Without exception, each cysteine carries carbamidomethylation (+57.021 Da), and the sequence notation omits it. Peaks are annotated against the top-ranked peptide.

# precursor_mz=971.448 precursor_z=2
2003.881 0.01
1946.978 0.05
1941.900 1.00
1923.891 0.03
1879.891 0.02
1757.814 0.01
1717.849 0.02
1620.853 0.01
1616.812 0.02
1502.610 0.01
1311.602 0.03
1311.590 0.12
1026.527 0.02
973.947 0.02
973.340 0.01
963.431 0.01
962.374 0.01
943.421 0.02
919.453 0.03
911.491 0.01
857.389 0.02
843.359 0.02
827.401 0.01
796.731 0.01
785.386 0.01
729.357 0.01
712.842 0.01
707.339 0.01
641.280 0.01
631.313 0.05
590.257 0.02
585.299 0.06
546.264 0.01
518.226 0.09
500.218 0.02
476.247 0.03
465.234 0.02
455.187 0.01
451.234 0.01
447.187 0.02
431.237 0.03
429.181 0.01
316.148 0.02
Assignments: 316.148 is b3 | 429.181 is b4-H2O | 431.237 is y3 | 447.187 is b4 | 500.218 is b5-H2O | 518.226 is b5 | 546.264 is y4 | 631.313 is b6 | 712.842 is y12++ | 843.359 is y6 | 857.389 is y15++ | 1311.590 is y11 | 1941.900 is prec
Proposed sequence: DLSMALPSGQVCHDQQR
P(correct): 0.99
Other possibilities: none
Intensity explained: 71% | Bonds covered: 8 of 16 | Source protein: NCK-interacting protein with SH3 domain (NCKIPSD, Q9NZQ3) | Location: 365-381 | Protein's organism: Homo sapiens

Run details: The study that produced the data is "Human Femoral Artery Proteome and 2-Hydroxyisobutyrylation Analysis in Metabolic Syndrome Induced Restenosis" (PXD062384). Organism(s): Homo sapiens. Digestion was done with trypsin. Instrument for these spectra: timsTOF Pro. These are deconvoluted peaks, so an ion of higher charge, the precursor included, can appear at its 1+ m/z.